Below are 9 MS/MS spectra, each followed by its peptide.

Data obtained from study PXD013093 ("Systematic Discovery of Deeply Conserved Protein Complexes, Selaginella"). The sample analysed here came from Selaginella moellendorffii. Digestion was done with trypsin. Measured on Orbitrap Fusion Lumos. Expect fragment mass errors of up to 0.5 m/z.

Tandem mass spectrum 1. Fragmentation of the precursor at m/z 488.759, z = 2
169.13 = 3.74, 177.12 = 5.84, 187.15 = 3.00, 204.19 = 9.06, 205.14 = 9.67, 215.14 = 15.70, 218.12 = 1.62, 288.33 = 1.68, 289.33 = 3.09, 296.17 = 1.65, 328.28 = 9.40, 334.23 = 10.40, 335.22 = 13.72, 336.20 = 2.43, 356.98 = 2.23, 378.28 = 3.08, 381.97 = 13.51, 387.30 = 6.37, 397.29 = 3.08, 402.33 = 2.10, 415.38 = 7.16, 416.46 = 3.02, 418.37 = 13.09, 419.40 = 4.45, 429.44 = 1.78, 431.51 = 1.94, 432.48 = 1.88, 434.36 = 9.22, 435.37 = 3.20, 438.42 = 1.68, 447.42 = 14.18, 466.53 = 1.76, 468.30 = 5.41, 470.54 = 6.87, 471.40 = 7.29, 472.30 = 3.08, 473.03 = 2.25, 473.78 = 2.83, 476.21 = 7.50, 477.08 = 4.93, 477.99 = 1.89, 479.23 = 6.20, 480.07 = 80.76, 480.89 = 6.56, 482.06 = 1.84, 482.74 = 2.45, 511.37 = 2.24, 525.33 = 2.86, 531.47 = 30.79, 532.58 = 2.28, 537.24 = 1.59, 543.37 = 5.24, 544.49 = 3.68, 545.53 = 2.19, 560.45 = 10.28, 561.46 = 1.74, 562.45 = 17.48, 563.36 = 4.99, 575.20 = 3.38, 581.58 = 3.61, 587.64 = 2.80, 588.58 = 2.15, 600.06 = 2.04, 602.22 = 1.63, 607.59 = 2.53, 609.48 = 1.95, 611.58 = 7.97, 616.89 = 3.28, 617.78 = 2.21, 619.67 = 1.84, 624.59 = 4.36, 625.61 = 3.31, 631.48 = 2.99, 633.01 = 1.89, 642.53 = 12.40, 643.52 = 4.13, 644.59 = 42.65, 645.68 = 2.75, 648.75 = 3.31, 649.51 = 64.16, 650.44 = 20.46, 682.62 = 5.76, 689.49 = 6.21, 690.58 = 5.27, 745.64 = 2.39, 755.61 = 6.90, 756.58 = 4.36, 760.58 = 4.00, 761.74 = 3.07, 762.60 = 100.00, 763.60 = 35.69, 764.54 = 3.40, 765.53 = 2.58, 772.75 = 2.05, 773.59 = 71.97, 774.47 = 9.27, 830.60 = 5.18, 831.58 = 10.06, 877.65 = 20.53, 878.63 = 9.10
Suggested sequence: VDLSQVMGK
Est. probability: 99%
Other contenders: -
Matched intensity: 60%
Cleavages seen: 8 of 8
Peak labels: 762.60 = y7 | 480.07 = p-H2O++ | 773.59 = b7 | 649.51 = y6 | 763.60 = y7 M+1 | 877.65 = y8 | 650.44 = y6 M+1 | 562.45 = y5 | 215.14 = b2 | 335.22 = y3 | 381.97 = y7++ | 642.53 = b6 | 328.28 = b3 | 774.47 = b7 M+1 | 434.36 = y4 | 878.63 = y8 M+1 | 204.19 = y2 | 415.38 = b4 | 543.37 = b5 | 830.60 = b8 | 563.36 = y5 M+1 | 643.52 = b6 M+1 | 435.37 = y4 M+1 | 397.29 = b4-H2O | 631.48 = y6-H2O | 525.33 = b5-H2O

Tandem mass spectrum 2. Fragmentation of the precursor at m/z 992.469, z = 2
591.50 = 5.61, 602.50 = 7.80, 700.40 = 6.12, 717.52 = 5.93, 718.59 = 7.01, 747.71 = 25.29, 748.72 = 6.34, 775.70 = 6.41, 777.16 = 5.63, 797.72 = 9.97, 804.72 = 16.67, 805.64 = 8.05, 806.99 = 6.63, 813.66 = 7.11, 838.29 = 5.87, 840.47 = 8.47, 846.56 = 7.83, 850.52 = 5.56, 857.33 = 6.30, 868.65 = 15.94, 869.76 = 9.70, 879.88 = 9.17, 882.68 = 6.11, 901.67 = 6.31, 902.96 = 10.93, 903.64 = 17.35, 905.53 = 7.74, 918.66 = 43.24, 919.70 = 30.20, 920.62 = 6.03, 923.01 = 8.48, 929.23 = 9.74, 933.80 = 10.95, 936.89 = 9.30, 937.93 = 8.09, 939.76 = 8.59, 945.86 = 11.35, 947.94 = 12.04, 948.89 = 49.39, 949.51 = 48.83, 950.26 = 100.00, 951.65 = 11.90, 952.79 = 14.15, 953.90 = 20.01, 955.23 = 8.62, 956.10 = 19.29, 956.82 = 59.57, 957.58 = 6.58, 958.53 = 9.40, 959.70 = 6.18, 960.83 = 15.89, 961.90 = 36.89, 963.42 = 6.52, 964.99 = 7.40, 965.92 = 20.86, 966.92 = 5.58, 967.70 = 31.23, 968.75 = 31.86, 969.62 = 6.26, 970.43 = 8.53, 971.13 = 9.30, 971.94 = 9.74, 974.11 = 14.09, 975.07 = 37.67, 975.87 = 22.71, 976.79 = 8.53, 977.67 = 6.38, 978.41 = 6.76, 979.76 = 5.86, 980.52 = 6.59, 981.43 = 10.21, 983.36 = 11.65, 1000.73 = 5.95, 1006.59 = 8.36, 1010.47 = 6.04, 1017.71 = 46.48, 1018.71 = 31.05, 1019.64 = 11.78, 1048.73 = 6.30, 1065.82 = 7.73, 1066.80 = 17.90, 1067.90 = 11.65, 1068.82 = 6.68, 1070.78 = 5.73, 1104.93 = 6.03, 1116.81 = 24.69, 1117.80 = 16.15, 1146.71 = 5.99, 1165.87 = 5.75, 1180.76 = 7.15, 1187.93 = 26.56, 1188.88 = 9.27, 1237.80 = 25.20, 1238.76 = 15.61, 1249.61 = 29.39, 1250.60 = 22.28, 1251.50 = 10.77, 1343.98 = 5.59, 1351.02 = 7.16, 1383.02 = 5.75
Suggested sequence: LEEFDYAVVNSDGQLER
Est. probability: 99%
Other contenders: -
Matched intensity: 27%
Cleavages seen: 8 of 16
Peak labels: 1017.71 = y9 | 918.66 = y8 | 967.70 = b8 | 1018.71 = y9 M+1 | 919.70 = y8 M+1 | 1187.93 = y11 | 1116.81 = y10 | 1066.80 = b9 | 804.72 = y7 | 1117.80 = y10 M+1 | 868.65 = b7 | 1067.90 = b9 M+1 | 869.76 = b7 M+1 | 1188.88 = y11 M+1 | 805.64 = y7 M+1 | 602.50 = y5 | 1351.02 = y12 | 1180.76 = b10 | 901.67 = y8-NH3 | 1048.73 = b9-H2O | 1000.73 = y9-NH3 | 717.52 = y6 | 850.52 = b7-H2O

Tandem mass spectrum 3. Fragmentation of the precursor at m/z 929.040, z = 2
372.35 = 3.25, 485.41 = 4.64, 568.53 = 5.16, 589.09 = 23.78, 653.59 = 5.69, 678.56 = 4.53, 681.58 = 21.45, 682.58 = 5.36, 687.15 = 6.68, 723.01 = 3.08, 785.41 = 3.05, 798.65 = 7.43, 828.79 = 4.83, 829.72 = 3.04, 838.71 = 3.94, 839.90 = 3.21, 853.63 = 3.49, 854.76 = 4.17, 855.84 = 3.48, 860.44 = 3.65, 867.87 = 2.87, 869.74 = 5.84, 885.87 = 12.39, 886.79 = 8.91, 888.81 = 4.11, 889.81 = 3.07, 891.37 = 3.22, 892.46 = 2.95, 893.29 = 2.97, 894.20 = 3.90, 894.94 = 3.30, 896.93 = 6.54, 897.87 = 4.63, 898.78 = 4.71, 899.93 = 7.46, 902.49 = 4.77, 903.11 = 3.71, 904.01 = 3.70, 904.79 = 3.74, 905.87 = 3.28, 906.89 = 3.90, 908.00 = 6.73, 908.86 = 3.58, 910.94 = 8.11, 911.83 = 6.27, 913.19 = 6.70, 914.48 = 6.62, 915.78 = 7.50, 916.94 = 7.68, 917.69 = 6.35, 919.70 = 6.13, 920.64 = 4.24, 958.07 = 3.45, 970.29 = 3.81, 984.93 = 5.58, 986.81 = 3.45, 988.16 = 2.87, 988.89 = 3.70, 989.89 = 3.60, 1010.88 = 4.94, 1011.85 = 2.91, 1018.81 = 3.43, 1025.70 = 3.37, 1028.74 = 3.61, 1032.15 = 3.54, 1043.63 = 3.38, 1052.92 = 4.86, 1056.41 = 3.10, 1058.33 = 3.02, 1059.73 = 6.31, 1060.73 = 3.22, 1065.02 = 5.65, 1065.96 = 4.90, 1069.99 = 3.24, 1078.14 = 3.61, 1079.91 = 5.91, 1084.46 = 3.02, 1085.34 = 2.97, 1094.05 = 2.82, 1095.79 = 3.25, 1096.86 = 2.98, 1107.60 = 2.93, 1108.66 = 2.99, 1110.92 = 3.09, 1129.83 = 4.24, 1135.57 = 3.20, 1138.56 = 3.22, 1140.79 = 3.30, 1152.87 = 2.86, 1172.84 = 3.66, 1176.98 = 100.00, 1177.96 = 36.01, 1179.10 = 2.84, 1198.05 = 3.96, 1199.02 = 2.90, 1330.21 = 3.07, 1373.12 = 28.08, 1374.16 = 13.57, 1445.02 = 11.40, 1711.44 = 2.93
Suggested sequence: LEELPVPPLAPDQVLVK
Est. probability: 90%
Other contenders: -
Matched intensity: 43%
Cleavages seen: 6 of 16
Peak labels: 1176.98 = y11 | 1177.96 = y11 M+1 | 1373.12 = y13 | 589.09 = y11++ | 681.58 = b6 | 1374.16 = y13 M+1 | 798.65 = y7 | 1059.73 = b10 | 1079.91 = y10 | 869.74 = y8 | 653.59 = a6 | 682.58 = b6 M+1 | 485.41 = b4 | 988.89 = b9 | 372.35 = b3 | 1060.73 = b10 M+1

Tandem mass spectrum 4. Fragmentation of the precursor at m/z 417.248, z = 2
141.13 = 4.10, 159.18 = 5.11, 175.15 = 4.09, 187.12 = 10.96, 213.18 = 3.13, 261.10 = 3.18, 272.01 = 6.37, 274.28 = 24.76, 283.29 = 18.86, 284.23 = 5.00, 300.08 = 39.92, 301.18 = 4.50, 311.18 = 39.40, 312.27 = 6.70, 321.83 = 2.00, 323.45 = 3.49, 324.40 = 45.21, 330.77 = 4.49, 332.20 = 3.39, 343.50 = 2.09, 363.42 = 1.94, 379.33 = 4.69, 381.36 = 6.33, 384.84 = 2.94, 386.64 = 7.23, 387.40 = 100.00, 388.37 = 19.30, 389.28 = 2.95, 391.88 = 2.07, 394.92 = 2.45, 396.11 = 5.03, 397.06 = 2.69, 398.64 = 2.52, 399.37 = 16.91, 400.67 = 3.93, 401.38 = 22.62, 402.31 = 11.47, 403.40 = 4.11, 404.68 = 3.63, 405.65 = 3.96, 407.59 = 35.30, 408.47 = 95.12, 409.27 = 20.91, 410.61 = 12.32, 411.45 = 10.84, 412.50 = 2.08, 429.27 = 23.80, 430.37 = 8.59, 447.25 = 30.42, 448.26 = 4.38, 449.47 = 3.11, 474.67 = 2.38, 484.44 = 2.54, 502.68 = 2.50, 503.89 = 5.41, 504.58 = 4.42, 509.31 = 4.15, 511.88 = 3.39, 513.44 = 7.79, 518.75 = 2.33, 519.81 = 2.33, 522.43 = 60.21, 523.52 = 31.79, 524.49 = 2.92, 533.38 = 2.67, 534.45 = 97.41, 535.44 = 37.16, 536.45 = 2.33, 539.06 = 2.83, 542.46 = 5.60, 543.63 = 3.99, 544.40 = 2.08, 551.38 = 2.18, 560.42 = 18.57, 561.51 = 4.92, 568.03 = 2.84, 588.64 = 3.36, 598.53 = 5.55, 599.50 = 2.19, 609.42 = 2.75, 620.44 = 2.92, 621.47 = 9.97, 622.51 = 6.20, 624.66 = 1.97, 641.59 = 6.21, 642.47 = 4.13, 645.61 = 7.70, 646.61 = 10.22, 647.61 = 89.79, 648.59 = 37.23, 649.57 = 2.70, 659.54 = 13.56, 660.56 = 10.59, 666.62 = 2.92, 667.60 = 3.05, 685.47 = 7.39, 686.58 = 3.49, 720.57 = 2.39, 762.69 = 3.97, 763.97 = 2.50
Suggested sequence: ADLFLVR
Est. probability: 99%
Other contenders: -
Matched intensity: 56%
Cleavages seen: 5 of 6
Peak labels: 387.40 = y3 | 534.45 = y4 | 408.47 = p-H2O++ | 647.61 = y5 | 324.40 = y5++ | 300.08 = b3 | 648.59 = y5 M+1 | 535.44 = y4 M+1 | 447.25 = b4 | 274.28 = y2 | 429.27 = b4-H2O | 388.37 = y3 M+1 | 560.42 = b5 | 659.54 = b6 | 187.12 = b2 | 430.37 = b4-H2O M+1 | 542.46 = b5-H2O | 159.18 = a2 | 561.51 = b5 M+1 | 448.26 = b4 M+1 | 175.15 = y1

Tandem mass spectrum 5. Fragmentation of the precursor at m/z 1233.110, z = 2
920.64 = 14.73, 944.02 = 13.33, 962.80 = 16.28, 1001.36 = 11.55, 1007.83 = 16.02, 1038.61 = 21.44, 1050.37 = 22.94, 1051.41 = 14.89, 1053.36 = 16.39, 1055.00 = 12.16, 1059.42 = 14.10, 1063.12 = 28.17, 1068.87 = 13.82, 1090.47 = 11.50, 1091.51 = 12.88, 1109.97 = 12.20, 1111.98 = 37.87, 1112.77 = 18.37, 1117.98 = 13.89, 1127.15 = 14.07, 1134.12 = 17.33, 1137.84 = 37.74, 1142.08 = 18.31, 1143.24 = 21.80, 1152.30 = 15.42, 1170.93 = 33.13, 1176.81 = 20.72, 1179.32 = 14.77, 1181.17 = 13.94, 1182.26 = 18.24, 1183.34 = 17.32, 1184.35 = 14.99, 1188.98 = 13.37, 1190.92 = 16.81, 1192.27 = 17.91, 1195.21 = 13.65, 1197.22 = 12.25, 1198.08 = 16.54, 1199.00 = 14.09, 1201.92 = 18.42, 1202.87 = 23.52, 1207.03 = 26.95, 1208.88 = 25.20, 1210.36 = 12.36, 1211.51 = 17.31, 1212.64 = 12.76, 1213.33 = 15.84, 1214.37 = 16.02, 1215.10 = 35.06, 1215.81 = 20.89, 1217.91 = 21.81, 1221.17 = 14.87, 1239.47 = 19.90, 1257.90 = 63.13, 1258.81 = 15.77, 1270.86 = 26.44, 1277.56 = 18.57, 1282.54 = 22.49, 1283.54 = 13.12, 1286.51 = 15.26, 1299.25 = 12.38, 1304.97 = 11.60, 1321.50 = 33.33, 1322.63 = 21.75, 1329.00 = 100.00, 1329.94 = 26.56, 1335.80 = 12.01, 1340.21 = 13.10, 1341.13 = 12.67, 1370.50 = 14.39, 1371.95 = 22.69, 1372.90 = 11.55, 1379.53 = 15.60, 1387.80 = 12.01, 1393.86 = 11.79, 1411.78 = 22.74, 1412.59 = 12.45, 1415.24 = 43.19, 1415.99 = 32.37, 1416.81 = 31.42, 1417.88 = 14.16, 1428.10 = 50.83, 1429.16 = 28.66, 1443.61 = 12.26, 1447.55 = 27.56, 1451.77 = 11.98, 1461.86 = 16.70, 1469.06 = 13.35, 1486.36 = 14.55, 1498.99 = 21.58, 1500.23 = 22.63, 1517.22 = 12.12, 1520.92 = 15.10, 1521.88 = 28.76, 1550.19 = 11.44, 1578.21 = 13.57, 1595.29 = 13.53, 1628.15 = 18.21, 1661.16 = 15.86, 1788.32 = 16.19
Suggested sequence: FVGYLEEEAVASYTEFLAALDK
Est. probability: 90%
Other contenders: -
Matched intensity: 22%
Cleavages seen: 7 of 21
Peak labels: 1329.00 = y12 | 1257.90 = y11 | 1428.10 = y13 | 1137.84 = b10 | 1170.93 = y10 | 1429.16 = y13 M+1 | 1329.94 = y12 M+1 | 1208.88 = b11 | 1498.99 = y14 | 1628.15 = y15 | 1007.83 = y9 | 1258.81 = y11 M+1

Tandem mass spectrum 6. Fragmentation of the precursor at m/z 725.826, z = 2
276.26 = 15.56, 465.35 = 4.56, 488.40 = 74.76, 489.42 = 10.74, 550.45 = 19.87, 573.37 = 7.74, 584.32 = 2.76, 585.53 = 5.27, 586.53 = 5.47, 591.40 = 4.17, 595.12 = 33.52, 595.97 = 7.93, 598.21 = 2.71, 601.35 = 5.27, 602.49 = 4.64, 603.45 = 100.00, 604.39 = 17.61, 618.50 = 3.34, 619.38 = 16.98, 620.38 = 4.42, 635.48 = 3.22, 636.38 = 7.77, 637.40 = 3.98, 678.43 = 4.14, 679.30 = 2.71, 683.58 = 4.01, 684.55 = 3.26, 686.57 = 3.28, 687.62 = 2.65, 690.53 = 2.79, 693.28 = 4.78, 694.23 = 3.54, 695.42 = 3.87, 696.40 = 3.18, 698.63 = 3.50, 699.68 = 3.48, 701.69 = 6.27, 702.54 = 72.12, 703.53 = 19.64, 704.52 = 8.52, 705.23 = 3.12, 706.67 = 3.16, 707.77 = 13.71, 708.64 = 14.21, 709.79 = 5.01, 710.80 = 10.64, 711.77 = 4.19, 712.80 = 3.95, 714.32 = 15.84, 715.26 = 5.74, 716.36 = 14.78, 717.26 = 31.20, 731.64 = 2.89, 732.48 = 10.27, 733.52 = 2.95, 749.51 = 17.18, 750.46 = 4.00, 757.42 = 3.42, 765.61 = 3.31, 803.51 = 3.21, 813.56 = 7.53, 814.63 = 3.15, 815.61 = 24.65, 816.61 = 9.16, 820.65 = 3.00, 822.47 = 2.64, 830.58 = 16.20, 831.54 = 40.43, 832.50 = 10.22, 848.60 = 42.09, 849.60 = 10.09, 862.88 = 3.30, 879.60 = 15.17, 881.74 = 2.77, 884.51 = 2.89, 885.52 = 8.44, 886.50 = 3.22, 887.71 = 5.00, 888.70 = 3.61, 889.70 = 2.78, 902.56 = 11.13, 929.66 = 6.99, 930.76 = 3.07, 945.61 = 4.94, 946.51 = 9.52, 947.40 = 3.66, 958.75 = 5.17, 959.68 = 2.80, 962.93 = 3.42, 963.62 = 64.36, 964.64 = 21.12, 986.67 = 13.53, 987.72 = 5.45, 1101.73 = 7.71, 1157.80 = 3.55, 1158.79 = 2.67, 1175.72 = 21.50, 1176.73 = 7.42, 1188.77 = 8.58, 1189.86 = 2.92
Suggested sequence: FDSDGNLVDPDTR
Est. probability: 99%
Other contenders: -
Matched intensity: 71%
Cleavages seen: 9 of 12
Peak labels: 603.45 = y5 | 488.40 = y4 | 702.54 = y6 | 963.62 = b9 | 848.60 = b8 | 831.54 = b8-NH3 | 595.12 = y11++ | 717.26 = p-H2O++ | 815.61 = y7 | 1175.72 = b11 | 964.64 = b9 M+1 | 703.53 = y6 M+1 | 604.39 = y5 M+1 | 749.51 = b7 | 619.38 = b6-NH3 | 830.58 = b8-H2O | 276.26 = y2 | 986.67 = y9 | 489.42 = y4 M+1 | 732.48 = b7-NH3 | 832.50 = b8-NH3 M+1 | 849.60 = b8 M+1 | 946.51 = b9-NH3 | 816.61 = y7 M+1 | 1188.77 = y11 | 636.38 = b6 | 1101.73 = y10 | 1176.73 = b11 M+1 | 929.66 = y8 | 987.72 = y9 M+1 | 585.53 = y5-H2O | 945.61 = b9-H2O | 465.35 = b4 | 620.38 = b6-NH3 M+1 | 750.46 = b7 M+1 | 637.40 = b6 M+1 | 947.40 = b9-NH3 M+1 | 930.76 = y8 M+1 | 733.52 = b7-NH3 M+1 | 1189.86 = y11 M+1

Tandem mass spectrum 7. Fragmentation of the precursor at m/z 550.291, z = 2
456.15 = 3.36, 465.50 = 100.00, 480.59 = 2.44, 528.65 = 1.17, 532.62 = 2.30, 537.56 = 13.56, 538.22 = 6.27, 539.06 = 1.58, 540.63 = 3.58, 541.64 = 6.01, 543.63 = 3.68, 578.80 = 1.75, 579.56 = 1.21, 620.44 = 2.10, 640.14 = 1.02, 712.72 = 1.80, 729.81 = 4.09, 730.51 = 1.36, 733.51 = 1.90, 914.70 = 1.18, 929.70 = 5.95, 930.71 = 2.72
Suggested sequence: AVPVIDSQDR
Est. probability: 90%
Other contenders: -
Matched intensity: 71%
Cleavages seen: 2 of 9
Peak labels: 465.50 = y8++ | 541.64 = p-H2O++ | 929.70 = y8 | 930.71 = y8 M+1 | 480.59 = b5 | 620.44 = y5

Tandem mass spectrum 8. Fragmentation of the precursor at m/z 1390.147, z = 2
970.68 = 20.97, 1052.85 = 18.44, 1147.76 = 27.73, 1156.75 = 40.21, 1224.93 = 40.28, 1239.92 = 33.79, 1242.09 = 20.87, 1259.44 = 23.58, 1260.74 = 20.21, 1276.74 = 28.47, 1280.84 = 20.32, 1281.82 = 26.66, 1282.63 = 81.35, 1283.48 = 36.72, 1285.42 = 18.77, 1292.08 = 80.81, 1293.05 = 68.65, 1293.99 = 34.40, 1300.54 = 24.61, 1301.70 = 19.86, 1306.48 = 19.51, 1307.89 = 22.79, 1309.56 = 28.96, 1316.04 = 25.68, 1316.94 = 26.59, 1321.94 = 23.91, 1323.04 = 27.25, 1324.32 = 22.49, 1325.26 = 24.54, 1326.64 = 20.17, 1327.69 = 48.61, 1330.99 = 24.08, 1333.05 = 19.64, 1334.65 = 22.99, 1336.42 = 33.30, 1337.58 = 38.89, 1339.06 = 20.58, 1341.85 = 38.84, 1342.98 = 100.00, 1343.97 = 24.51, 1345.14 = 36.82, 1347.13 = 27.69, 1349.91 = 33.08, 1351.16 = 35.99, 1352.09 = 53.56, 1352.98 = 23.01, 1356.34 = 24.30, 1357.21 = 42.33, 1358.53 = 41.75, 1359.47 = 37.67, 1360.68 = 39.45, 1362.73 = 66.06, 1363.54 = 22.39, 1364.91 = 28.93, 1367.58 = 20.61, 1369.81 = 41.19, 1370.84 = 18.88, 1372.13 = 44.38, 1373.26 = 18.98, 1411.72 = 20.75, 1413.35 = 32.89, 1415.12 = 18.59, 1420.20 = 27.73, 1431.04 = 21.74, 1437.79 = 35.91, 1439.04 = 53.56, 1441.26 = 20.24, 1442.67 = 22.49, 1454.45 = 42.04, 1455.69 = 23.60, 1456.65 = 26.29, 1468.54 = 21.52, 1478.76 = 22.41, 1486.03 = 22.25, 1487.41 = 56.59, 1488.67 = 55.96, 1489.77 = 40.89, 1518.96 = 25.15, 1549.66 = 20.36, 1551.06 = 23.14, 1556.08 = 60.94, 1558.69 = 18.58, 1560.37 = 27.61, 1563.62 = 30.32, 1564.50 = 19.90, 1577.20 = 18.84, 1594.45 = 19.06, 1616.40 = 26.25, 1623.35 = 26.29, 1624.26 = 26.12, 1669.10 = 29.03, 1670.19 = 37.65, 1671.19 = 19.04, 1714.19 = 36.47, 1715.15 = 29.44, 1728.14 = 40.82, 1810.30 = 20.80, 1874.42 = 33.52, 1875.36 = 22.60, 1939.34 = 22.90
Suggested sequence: KLWWQFYGDNVGESVEFGDFNNK
Est. probability: 90%
Other contenders: -
Matched intensity: 14%
Cleavages seen: 7 of 22
Peak labels: 1342.98 = y12 | 1556.08 = y14 | 1728.14 = y16 | 1224.93 = b9 | 1156.75 = y10 | 1343.97 = y12 M+1 | 1321.94 = b10-NH3 | 1939.34 = b16 | 970.68 = y8 | 1810.30 = b15 | 1339.06 = b10 | 1052.85 = b7

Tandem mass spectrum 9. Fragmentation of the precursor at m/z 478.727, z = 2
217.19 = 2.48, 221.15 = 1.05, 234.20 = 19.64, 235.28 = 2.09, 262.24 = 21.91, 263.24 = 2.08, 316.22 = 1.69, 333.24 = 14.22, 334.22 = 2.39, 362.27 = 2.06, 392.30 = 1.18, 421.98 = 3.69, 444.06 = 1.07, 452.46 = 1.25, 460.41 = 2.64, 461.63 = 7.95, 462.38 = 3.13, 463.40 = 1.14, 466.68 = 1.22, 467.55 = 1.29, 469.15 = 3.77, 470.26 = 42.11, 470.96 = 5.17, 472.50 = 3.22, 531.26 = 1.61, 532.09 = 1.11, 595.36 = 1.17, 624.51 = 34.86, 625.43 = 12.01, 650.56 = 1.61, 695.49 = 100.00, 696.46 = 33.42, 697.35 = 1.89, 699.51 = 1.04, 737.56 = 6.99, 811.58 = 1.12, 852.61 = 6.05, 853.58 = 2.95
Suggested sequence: NFAFDNTK
Est. probability: 98%
Other contenders: -
Matched intensity: 71%
Cleavages seen: 4 of 7
Peak labels: 695.49 = y6 | 624.51 = y5 | 696.46 = y6 M+1 | 262.24 = b2 | 234.20 = a2 | 333.24 = b3 | 625.43 = y5 M+1 | 421.98 = y7++ | 462.38 = b4-H2O | 460.41 = y4-NH3 | 362.27 = y3 | 595.36 = b5 | 463.40 = b4-H2O M+1